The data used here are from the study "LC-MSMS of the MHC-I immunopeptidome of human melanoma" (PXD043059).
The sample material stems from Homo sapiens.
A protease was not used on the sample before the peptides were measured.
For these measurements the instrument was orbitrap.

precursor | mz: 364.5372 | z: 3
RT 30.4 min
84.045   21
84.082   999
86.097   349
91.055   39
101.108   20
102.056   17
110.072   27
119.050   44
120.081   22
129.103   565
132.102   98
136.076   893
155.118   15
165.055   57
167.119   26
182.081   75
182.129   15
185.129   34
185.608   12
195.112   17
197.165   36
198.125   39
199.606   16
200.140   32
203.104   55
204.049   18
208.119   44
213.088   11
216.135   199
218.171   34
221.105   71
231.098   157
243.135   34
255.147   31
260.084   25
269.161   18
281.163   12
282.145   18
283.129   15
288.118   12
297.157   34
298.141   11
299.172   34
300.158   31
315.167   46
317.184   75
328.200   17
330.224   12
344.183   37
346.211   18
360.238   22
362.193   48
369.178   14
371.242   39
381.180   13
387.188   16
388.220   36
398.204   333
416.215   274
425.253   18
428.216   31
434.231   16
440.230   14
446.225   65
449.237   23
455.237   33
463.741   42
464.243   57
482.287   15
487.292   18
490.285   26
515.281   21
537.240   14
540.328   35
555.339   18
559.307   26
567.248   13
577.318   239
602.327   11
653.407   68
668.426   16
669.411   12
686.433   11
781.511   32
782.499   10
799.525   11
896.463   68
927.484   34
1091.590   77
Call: KADTVSKTEL
Assignment confidence: confident, 99%
Monoisotopic mass: 1090.5870 Da
Precursor error: +2.5 ppm
Matched intensity: 47%
Bonds covered: 7 of 9
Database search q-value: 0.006
Source protein: Septin-10 (SEPTIN10, Q9P0V9)
Order not shown by the fragments: K1-A2, T8-E9
Ions assigned:
84.045 Imm-E-H2O
84.082 Imm-K-NH3
86.097 Imm-L/I
101.108 a1+
102.056 Imm-E
132.102 y1+
182.129 b2-H2O+
199.606 b4-H2O++
200.140 b2+
243.135 y2-H2O+
288.118 internal ADT
297.157 b3-H2O+
298.141 b3-NH3+
299.172 internal SKT-H2O
315.167 b3+
317.184 internal SKT
344.183 y3-H2O+
362.193 y3+
387.188 internal ADTV
388.220 a4+
398.204 b4-H2O+
416.215 b4+
446.225 internal SKTE
487.292 a5+
490.285 y4+
515.281 b5+
559.307 y5-H2O+
577.318 y5+
1091.590 p+